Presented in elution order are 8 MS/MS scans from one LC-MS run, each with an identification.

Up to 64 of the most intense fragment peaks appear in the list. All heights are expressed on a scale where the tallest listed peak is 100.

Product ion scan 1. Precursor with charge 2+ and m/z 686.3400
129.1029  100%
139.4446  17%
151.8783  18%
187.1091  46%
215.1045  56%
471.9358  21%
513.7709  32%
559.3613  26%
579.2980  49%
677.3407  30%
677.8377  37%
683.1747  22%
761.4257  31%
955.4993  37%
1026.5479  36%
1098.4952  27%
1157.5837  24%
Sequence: DVMAGHSDNGLKK
Assignment confidence: high
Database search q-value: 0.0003
Peak labels: 559.3613 is y5; 761.4257 is y7 +SD; 955.4993 is y9 +GH; 1026.5479 is y10 +A; 513.7709 is y10^2; 1157.5837 is y11 +M; 579.2980 is y11^2; 215.1045 is b2 +DV; 129.1029 is y1-18; 187.1091 is a2; 677.3407 is p-18^2; 677.8377 is p-17^2

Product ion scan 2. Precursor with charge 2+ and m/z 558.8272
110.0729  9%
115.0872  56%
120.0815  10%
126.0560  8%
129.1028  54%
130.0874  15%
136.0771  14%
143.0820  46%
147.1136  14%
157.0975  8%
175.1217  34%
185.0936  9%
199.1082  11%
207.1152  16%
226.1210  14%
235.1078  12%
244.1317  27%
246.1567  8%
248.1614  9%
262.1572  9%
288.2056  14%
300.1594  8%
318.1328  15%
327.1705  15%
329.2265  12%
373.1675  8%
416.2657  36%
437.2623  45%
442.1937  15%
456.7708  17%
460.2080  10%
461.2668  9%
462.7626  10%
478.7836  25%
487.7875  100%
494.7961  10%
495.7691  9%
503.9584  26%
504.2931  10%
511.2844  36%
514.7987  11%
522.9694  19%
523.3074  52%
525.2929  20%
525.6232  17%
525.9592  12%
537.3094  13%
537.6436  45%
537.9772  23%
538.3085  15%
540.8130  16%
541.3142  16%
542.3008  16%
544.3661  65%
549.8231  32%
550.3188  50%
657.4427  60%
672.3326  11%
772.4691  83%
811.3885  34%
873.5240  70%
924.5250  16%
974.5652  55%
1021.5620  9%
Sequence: AATTDIKQLR
Assignment confidence: very high
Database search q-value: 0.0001
Peak labels: 175.1217 is y1 +R; 288.2056 is y2 +L; 416.2657 is y3 +Q; 544.3661 is y4 +K; 657.4427 is y5 +I; 329.2265 is y5^2; 772.4691 is y6 +D; 873.5240 is y7 +T; 437.2623 is y7^2; 974.5652 is y8 +T; 487.7875 is y8^2; 523.3074 is y9^2 +A; 143.0820 is b2 +AA; 244.1317 is b3 +T; 460.2080 is b5 +TD; 478.7836 is y8-18^2; 514.7987 is y9-17^2; 226.1210 is b3-18; 327.1705 is b4-18; 442.1937 is b5-18; 924.5250 is b9-18; 462.7626 is b9-18^2; 115.0872 is a2; 549.8231 is p-18^2; 550.3188 is p-17^2; 318.1328 is int(TTD)

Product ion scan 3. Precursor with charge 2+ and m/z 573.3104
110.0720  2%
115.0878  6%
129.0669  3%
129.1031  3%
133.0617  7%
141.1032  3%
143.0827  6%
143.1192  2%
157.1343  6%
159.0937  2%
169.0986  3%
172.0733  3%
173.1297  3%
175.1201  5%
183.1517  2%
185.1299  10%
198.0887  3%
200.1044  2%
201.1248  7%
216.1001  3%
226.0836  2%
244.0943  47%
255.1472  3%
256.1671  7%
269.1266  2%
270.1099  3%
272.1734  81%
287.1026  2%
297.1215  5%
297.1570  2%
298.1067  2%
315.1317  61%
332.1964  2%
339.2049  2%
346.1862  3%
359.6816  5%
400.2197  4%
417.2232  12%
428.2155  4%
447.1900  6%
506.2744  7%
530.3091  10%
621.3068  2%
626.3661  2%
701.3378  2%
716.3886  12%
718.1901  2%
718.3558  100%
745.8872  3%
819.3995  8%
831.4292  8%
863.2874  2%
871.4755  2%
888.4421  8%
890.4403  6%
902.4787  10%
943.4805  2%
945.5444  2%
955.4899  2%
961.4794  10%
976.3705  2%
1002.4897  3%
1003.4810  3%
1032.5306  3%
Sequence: LAAATPDFSPR
Assignment confidence: high
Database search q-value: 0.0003
Peak labels: 175.1201 is y1 +R; 272.1734 is y2 +P; 506.2744 is y4 +FS; 621.3068 is y5 +D; 718.3558 is y6 +P; 359.6816 is y6^2; 819.3995 is y7 +T; 890.4403 is y8 +A; 961.4794 is y9 +A; 185.1299 is b2 +LA; 256.1671 is b3 +A; 255.1472 is y2-17; 157.1343 is a2; 447.1900 is int(PDFS)
Looks chimeric with: AANGDWLANGR [z=2] - 143.0827 is b2; 346.1862 is y3; 417.2232 is y4; 530.3091 is y5; 716.3886 is y6; 888.4421 is y8

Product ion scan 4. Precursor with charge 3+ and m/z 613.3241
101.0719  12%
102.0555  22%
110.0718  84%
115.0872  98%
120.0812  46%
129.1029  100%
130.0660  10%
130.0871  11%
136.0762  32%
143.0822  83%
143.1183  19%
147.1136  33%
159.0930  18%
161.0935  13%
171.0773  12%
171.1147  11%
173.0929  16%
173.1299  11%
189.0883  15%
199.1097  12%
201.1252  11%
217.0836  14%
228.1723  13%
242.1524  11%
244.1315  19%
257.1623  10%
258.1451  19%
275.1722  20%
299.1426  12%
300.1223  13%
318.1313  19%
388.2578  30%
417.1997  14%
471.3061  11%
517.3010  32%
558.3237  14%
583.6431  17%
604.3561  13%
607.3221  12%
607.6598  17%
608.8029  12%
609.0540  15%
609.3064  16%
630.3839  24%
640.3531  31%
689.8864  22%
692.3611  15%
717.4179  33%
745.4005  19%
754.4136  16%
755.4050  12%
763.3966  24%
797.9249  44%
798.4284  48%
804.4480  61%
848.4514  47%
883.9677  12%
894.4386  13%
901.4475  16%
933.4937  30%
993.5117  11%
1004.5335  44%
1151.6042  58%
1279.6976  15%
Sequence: AATSEVKFAESSLELQK
Assignment confidence: very high
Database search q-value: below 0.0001
Peak labels: 147.1136 is y1 +K; 275.1722 is y2 +Q; 388.2578 is y3 +L; 517.3010 is y4 +E; 630.3839 is y5 +L; 717.4179 is y6 +S; 804.4480 is y7 +S; 933.4937 is y8 +E; 1004.5335 is y9 +A; 1151.6042 is y10 +F; 1279.6976 is y11 +K; 640.3531 is y11^2; 689.8864 is y12^2 +V; 754.4136 is y13^2 +E; 797.9249 is y14^2 +S; 848.4514 is y15^2 +T; 883.9677 is y16^2 +A; 143.0822 is b2 +AA; 244.1315 is b3 +T; 129.1029 is y1-18; 130.0871 is y1-17; 257.1623 is y2-18; 258.1451 is y2-17; 745.4005 is y13-18^2; 115.0872 is a2; 607.3221 is p-18^3; 161.0935 is int(TS-28); 171.0773 is int(TS-18); 173.0929 is int(AT); 173.1299 is int(SL-28); 189.0883 is int(TS); 201.1252 is int(SL); 217.0836 is int(SE); 228.1723 is int(VK); 242.1524 is int(LQ); 300.1223 is int(TSE-18); 318.1313 is int(TSE); 417.1997 is int(TSEV); 101.0719 is imm. Q; 102.0555 is imm. E; 120.0812 is imm. F; 607.6598 is p-18^3 isotope; 798.4284 is y14^2 isotope

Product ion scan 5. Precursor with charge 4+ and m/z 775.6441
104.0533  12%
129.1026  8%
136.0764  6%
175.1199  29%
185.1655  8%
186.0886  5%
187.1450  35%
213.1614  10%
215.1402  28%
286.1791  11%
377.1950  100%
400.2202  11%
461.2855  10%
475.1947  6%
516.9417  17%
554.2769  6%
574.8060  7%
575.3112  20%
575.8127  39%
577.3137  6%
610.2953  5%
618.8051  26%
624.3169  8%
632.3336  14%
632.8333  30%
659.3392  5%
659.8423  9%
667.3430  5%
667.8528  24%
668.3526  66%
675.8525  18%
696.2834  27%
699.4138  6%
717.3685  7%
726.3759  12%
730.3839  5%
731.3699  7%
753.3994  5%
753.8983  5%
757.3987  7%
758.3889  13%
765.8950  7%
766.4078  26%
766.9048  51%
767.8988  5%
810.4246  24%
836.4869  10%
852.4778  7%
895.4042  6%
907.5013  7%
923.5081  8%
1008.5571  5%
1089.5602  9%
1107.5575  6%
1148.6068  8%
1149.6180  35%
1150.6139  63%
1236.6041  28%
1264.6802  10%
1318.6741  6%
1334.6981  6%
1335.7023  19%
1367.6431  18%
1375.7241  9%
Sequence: VLVTADHGNAEEMIAPTGGPMTAHTLNPVR
Assignment confidence: high
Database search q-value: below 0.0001
Peak labels: 175.1199 is y1 +R; 699.4138 is y6; 836.4869 is y7 +H; 907.5013 is y8 +A; 1008.5571 is y9 +T; 675.8525 is y13^2; 726.3759 is y14^2 +T; 516.9417 is y15^3 +P; 810.4246 is y16^2 +A; 213.1614 is b2 +VL; 1107.5575 is b11; 554.2769 is b11^2; 1236.6041 is b12 +E; 618.8051 is b12^2; 1367.6431 is b13 +M; 667.3430 is y13-17^2; 717.3685 is y14-18^2; 765.8950 is y15-18^2; 766.4078 is y15-17^2; 1089.5602 is b11-18; 610.2953 is b12-17^2; 185.1655 is a2; 104.0533 is imm. M

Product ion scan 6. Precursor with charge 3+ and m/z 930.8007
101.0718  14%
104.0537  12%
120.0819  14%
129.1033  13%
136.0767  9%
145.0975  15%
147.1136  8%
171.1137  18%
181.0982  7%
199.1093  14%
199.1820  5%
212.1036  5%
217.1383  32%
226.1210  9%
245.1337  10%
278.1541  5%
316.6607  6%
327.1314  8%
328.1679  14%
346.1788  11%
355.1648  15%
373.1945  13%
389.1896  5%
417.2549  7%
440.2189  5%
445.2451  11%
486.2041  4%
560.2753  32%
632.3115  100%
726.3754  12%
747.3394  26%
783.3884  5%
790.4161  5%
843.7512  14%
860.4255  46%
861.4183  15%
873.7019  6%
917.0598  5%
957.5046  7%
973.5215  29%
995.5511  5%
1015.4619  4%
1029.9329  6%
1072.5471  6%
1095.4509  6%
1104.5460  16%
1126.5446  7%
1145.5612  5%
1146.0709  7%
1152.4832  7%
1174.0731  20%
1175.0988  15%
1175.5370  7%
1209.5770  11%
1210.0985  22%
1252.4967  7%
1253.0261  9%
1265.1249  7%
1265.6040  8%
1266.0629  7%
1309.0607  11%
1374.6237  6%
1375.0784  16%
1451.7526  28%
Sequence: MLQAGFDDYVAKPIDMHELDAALAR
Assignment confidence: high
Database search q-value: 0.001
Peak labels: 1451.7526 is y13; 726.3754 is y13^2; 790.4161 is y14^2 +K; 1145.5612 is y20^2; 1174.0731 is y21^2 +G; 1209.5770 is y22^2 +A; 245.1337 is b2 +ML; 373.1945 is b3 +Q; 1265.1249 is y23-17^2; 217.1383 is a2; 101.0718 is imm. Q; 104.0537 is imm. M; 120.0819 is imm. F; 136.0767 is imm. Y; 1146.0709 is y20^2 isotope

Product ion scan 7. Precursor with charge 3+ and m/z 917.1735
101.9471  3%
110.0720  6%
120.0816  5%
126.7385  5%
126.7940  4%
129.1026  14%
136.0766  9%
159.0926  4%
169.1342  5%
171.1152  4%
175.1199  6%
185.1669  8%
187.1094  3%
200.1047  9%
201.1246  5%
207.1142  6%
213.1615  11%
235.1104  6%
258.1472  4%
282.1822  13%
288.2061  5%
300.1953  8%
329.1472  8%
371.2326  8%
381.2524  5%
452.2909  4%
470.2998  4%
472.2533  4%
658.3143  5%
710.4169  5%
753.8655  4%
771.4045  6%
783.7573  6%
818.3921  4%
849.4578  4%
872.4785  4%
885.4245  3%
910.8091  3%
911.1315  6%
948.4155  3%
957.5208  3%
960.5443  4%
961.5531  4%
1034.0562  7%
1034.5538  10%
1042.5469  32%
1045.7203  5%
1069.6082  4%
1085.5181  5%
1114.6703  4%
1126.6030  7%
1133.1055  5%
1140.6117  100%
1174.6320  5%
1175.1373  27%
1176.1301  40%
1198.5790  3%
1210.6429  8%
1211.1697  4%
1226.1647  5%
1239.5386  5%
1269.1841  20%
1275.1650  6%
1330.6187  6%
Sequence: VLSVAPVPGADRLYIIQADIGEEAPR
Assignment confidence: high
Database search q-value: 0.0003
Peak labels: 175.1199 is y1 +R; 472.2533 is y4 +EAP; 658.3143 is y6 +GE; 771.4045 is y7 +I; 1085.5181 is y10 +QAD; 872.4785 is y15^2; 1042.5469 is y19^2; 1140.6117 is y21^2 +PV; 1176.1301 is y22^2 +A; 1269.1841 is y24^2 +SV; 213.1615 is b2 +VL; 300.1953 is b3 +S; 470.2998 is b5 +VA; 282.1822 is b3-18; 381.2524 is b4-18; 452.2909 is b5-18; 185.1669 is a2; 171.1152 is int(VA); 187.1094 is int(SV); 200.1047 is int(QA); 201.1246 is int(LS); 258.1472 is int(SVA); 371.2326 is int(LSVA); 136.0766 is imm. Y

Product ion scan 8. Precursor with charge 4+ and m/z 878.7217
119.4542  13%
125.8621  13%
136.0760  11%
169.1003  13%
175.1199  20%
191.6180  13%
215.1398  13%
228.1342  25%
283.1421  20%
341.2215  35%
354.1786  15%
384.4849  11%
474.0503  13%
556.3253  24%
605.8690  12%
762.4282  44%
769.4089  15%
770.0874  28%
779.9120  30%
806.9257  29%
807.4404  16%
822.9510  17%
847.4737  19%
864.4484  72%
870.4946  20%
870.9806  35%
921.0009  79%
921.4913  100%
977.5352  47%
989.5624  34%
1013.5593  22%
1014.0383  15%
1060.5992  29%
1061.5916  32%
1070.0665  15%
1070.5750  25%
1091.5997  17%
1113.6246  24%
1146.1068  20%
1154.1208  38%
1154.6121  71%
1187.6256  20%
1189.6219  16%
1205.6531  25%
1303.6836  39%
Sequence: EITPAHVVWTAPANALLDALDSDAPRLPTVAMR
Assignment confidence: high
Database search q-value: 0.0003
Peak labels: 175.1199 is y1 +R; 556.3253 is y10^2; 806.9257 is y15^2; 864.4484 is y16^2 +D; 921.0009 is y17^2 +L; 977.5352 is y18^2 +L; 1070.0665 is y20^2 +NA; 1154.1208 is y22^2 +PA; 1189.6219 is y23^2 +A; 847.4737 is b8; 1205.6531 is b11 +WTA; 779.9120 is b15^2; 1187.6256 is b11-18; 215.1398 is a2; 283.1421 is int(PAN); 354.1786 is int(APAN); 1070.5750 is y20^2 isotope

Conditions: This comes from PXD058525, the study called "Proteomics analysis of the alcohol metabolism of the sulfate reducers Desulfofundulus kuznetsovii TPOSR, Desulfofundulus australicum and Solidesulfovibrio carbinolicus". Conditions of this sample: material: cells; genotype: wild type; treatment: electron donor: methanol; dose: 20 mM; medium: sulfate basal medium with cobalt and vitamin B12; time: mid-exponential phase. The protease used was trypsin. Measured on Orbitrap Exploris 480 (HCD).